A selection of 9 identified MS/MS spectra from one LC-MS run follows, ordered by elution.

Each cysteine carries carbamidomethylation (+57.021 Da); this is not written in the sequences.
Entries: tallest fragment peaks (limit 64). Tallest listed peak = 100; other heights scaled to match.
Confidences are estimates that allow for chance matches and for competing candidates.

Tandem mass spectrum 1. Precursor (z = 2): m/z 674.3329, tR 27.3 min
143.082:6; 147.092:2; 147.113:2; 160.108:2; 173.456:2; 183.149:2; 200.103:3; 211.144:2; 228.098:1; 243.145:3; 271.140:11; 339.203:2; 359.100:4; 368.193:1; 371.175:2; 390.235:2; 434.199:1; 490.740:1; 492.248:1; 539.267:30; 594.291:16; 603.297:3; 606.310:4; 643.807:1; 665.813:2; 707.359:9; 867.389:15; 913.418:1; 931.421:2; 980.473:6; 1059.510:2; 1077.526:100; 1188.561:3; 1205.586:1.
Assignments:
147.113,y1
390.235,y4
606.310,y6
707.359,y7
867.389,y8
434.199,y8++
980.473,y9
490.740,y9++
1077.526,y10
539.267,y10++
1205.586,y11
603.297,y11++
143.082,b2
271.140,b3
368.193,b4
1059.510,y10-H2O
1188.561,y11-NH3
594.291,y11-H2O++
243.145,a3
183.149,int. PL-CO
200.103,int. AQ
211.144,int. PL
339.203,int. QPL
371.175,int. PLC
Possible identities:
* AAQPLCTSESGVK (99%)
PTMs: only the fixed ones | Formula: C55H94N16O21S | Matched intensity: 92% | Bond coverage: 8 of 12 | Precursor neutral mass: 1346.651 Da | Order taken from the database: S8-E9, S10-V12

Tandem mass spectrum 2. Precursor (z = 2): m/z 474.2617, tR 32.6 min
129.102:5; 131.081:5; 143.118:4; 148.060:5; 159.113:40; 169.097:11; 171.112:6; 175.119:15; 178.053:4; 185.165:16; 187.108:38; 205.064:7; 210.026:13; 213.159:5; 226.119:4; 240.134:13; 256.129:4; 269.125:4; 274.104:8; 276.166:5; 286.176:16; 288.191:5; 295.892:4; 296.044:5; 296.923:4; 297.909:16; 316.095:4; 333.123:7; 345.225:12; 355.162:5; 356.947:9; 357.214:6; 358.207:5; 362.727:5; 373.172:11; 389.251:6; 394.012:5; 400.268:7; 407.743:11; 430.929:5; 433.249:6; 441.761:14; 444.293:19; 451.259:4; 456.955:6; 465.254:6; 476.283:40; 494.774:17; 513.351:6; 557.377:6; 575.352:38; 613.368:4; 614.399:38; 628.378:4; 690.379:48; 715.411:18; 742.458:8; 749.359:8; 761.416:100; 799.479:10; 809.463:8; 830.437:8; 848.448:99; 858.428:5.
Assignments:
175.119,y1
276.166,y2
389.251,y3
476.283,y4
575.352,y5
690.379,y6
761.416,y7
848.448,y8
187.108,b2
373.172,b4
830.437,y8-H2O
169.097,b2-H2O
240.134,b3-H2O
355.162,b4-H2O
159.113,a2
465.254,precursor-H2O++
274.104,int. SAD
Possible identities:
* VSADVSLTR (99%)
PTMs: none | Formula: C39H70N12O15 | Matched intensity: 56% | Bond coverage: 8 of 8 | Precursor neutral mass: 946.509 Da | Order taken from the database: none

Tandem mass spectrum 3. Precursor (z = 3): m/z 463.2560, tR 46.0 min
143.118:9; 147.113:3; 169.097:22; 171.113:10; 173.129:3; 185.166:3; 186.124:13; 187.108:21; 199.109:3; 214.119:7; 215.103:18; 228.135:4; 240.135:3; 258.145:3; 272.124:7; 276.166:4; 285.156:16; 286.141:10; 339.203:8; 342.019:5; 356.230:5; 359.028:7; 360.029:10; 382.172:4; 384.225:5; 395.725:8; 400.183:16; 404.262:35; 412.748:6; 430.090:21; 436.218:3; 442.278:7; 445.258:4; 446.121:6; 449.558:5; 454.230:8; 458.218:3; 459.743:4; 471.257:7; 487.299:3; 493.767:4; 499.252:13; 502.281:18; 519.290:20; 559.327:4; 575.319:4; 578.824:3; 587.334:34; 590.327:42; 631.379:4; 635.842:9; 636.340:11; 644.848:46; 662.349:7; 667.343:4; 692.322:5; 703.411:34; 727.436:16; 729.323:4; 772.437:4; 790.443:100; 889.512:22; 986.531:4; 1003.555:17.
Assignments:
147.113,y1
404.262,y3
519.290,y4
590.327,y5
703.411,y6
790.443,y7
395.725,y7++
889.512,y8
445.258,y8++
1003.555,y9
502.281,y9++
587.334,y11++
644.848,y12++
215.103,b2
272.124,b3
499.252,b5
772.437,y7-H2O
986.531,y9-NH3
493.767,y9-NH3++
578.824,y11-NH3++
635.842,y12-H2O++
636.340,y12-NH3++
667.343,b7-H2O
187.108,a2
471.257,a5
143.118,int. GL-CO
171.113,int. GL
186.124,int. NV-CO
214.119,int. NV
228.135,int. LN
285.156,int. GLN
286.141,int. DGL
384.225,int. GLNV
400.183,int. DGLN
Possible identities:
* VDGLNVSLADTRK (99%)
PTMs: none | Formula: C58H102N18O21 | Matched intensity: 75% | Bond coverage: 11 of 12 | Precursor neutral mass: 1386.746 Da | Order taken from the database: T11-R12

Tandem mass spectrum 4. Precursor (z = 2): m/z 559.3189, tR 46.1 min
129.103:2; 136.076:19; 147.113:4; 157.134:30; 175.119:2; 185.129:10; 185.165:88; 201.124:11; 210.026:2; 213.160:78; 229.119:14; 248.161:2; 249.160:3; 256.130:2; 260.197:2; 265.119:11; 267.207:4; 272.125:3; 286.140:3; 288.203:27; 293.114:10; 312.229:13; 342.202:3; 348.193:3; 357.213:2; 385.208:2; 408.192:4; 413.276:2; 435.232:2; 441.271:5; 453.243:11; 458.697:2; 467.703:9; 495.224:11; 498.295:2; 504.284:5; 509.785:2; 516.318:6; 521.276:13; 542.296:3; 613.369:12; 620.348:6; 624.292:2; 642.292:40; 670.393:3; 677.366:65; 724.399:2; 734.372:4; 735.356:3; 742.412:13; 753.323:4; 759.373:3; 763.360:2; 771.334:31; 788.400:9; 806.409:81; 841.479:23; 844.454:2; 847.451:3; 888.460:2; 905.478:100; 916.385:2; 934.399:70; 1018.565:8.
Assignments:
147.113,y1
260.197,y2
521.276,y4
620.348,y5
677.366,y6
806.409,y7
905.478,y8
453.243,y8++
1018.565,y9
509.785,y9++
213.160,b2
312.229,b3
441.271,b4
498.295,b5
129.103,y1-H2O
613.369,y6-CH4SO
742.412,y7-CH4SO
788.400,y7-H2O
841.479,y8-CH4SO
888.460,y8-NH3
185.165,a2
413.276,a4
201.124,int. VE-CO
229.119,int. VE
286.140,int. VEG
342.202,int. LVE
385.208,int. VEGV
Possible identities:
* VLVEGVNM[+15.9949]IK (99%)
PTMs: oxidation on M8 | Formula: C49H88N12O15S | Matched intensity: 63% | Bond coverage: 8 of 9 | Precursor neutral mass: 1116.623 Da | Order taken from the database: N7-M8
Another precursor seems to contribute: ALYEFSCTK, 2+, precursor 559.76. Ions: b2 185.129, y2 248.161, b3 348.193, y3 408.192, y4 495.224, y5 642.292, y6 771.334, y7 934.399

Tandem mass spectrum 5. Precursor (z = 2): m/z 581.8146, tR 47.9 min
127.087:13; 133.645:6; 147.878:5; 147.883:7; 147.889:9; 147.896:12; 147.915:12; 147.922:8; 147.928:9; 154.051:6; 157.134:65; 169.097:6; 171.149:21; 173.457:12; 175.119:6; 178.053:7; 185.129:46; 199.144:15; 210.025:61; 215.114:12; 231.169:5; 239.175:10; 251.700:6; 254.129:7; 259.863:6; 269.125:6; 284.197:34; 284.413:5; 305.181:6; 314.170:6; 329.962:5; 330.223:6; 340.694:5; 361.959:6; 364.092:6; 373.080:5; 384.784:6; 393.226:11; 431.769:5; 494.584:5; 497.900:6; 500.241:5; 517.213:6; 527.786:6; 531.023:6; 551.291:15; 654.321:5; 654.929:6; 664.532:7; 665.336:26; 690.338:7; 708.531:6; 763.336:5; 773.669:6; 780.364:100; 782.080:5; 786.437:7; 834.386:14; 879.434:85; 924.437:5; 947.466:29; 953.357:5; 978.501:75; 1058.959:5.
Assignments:
175.119,y1
393.226,y3
551.291,y5
665.336,y6
780.364,y7
879.434,y8
978.501,y9
185.129,b2
284.197,b3
763.336,y7-NH3
157.134,a2
171.149,int. VV-CO
199.144,int. VV
314.170,int. VVD
Possible identities:
* AIVVDNSAAFR (99%)
PTMs: none | Formula: C51H83N15O16 | Matched intensity: 55% | Bond coverage: 7 of 10 | Precursor neutral mass: 1161.615 Da | Order taken from the database: A1-I2, S7-A8, A9-F10

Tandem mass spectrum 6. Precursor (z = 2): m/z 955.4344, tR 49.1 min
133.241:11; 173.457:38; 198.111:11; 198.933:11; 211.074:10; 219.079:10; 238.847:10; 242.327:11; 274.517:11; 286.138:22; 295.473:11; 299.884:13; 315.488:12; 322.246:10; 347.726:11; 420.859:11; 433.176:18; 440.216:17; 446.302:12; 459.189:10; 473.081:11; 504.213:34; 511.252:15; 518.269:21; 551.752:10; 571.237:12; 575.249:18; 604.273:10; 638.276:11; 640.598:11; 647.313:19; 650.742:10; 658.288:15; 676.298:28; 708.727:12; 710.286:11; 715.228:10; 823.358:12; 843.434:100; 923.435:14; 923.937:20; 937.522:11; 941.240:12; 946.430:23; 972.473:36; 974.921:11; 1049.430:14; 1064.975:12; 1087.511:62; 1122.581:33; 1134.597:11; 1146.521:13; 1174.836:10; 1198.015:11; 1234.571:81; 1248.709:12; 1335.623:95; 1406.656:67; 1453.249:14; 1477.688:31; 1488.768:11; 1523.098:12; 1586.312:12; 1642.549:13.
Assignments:
518.269,y4
647.313,y5
843.434,y7
972.473,y8
1087.511,y9
1234.571,y10
1335.623,y11
1406.656,y12
1477.688,y13
286.138,b3
433.176,b4
504.213,b5
575.249,b6
676.298,b7
823.358,b8
440.216,b5-CH4SO
511.252,b6-CH4SO
658.288,b7-H2O
1049.430,b10-H2O
923.435,precursor-CH4SO++
946.430,precursor-H2O++
219.079,int. M[+15.9949]A
923.937,precursor-CH4SO++ 13C
Possible identities:
* GEVM[+15.9949]AATFDEPVENQTR (99%)
PTMs: oxidation on M4 | Formula: C79H124N22O31S | Matched intensity: 60% | Bond coverage: 10 of 16 | Precursor neutral mass: 1908.854 Da | Order taken from the database: G1-V3, P11-V12, N14-R17

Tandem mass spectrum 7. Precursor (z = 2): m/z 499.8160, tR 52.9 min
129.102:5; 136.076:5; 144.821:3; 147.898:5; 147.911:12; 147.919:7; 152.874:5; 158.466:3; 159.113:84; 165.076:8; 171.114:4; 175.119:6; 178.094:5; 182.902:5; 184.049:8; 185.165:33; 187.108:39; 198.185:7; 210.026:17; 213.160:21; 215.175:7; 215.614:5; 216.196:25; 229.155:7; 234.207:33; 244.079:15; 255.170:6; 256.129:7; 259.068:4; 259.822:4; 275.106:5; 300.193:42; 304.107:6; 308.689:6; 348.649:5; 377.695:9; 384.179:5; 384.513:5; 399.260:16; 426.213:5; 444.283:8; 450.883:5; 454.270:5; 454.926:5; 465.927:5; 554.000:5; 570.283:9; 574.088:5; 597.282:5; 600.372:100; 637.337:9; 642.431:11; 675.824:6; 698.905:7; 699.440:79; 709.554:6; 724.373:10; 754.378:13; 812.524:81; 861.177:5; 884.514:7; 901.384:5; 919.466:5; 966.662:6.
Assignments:
444.283,y4
600.372,y6
699.440,y7
812.524,y8
187.108,b2
300.193,b3
399.260,b4
129.102,y1-H2O
159.113,a2
185.165,int. VI-CO
213.160,int. VI
Possible identities:
* SVIVVGPSLK (90%)
PTMs: none | Formula: C46H83N11O13 | Matched intensity: 56% | Bond coverage: 4 of 9 | Precursor neutral mass: 997.617 Da | Order taken from the database: S1-V2, V5-G6, P7-K10

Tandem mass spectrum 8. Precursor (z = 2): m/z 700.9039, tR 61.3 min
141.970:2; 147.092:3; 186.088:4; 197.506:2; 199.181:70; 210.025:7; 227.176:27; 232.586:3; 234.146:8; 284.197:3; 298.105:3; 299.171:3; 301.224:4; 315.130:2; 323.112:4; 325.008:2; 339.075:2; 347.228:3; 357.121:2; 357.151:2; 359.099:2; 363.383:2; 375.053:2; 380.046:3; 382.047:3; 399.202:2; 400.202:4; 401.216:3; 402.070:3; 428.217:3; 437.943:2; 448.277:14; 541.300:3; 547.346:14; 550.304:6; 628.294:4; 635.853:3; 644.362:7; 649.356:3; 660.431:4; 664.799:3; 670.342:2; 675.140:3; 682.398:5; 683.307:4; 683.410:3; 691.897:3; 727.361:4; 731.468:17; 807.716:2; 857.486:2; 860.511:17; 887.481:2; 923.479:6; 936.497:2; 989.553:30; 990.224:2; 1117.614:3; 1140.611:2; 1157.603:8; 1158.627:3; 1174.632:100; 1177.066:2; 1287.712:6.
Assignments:
234.146,y2
347.228,y3
448.277,y4
547.346,y5
660.431,y6
731.468,y7
860.511,y8
989.553,y9
1117.614,y10
1174.632,y11
1287.712,y12
644.362,y12++
227.176,b2
284.197,b3
541.300,b5
670.342,b6
550.304,y10-H2O++
1157.603,y11-NH3
635.853,y12-NH3++
936.497,b9-NH3
199.181,a2
691.897,precursor-H2O++
186.088,int. GQ
299.171,int. IGQ
315.130,int. GQE
428.217,int. IGQE
Possible identities:
* IIGQEEAIVTISK (99%)
PTMs: none | Formula: C62H109N15O21 | Matched intensity: 76% | Bond coverage: 11 of 12 | Precursor neutral mass: 1399.793 Da | Order taken from the database: S12-K13

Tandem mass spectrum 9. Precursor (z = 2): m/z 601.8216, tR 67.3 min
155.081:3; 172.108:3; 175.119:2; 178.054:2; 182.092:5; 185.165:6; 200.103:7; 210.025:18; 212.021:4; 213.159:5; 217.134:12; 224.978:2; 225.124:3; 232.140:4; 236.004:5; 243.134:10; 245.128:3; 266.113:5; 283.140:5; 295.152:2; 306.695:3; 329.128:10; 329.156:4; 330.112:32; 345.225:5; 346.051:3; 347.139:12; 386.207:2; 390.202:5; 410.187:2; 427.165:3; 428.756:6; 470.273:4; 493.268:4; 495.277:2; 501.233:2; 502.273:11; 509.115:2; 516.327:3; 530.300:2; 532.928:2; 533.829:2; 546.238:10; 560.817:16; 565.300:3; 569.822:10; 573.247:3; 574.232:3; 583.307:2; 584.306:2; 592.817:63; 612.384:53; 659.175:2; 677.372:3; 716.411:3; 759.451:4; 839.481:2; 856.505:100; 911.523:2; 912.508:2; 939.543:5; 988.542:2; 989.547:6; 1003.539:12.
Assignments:
175.119,y1
232.140,y2
345.225,y3
612.384,y6
306.695,y6++
759.451,y7
856.505,y8
428.756,y8++
1003.539,y9
502.273,y9++
200.103,b2
347.139,b3
839.481,y8-NH3
939.543,y9-CH4SO
470.273,y9-CH4SO++
182.092,b2-H2O
283.140,b3-CH4SO
329.128,b3-H2O
330.112,b3-NH3
427.165,b4-NH3
573.247,b5-H2O
574.232,b5-NH3
172.108,a2
569.822,precursor-CH4SO++
592.817,precursor-H2O++
155.081,int. PG
217.134,int. PF-CO
245.128,int. PF
Possible identities:
* QAM[+15.9949]PFPGILGR (99%)
PTMs: oxidation on M3 | Formula: C54H87N15O14S | Matched intensity: 72% | Bond coverage: 7 of 10 | Precursor neutral mass: 1201.629 Da | Order taken from the database: Q1-A2, P6-I8

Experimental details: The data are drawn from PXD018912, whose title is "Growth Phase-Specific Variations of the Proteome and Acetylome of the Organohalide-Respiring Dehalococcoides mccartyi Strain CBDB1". organism=Dehalococcoides mccartyi CBDB1. Urea lysis with freeze/thaw and sonication, DTT/IAA, trypsin digestion, C18 desalting; acetyl-lysine peptides enriched with PTMScan antibody beads; nanoLC C18 100 min gradient, Orbitrap Fusion or Q Exactive HF, HCD data-dependent acquisition. Recorded for this sample: strain: CBDB1; material: cells; medium: carbonate-buffered synthetic medium with acetate, hydrogen and 1,2,3-trichlorobenzene. Protease: trypsin.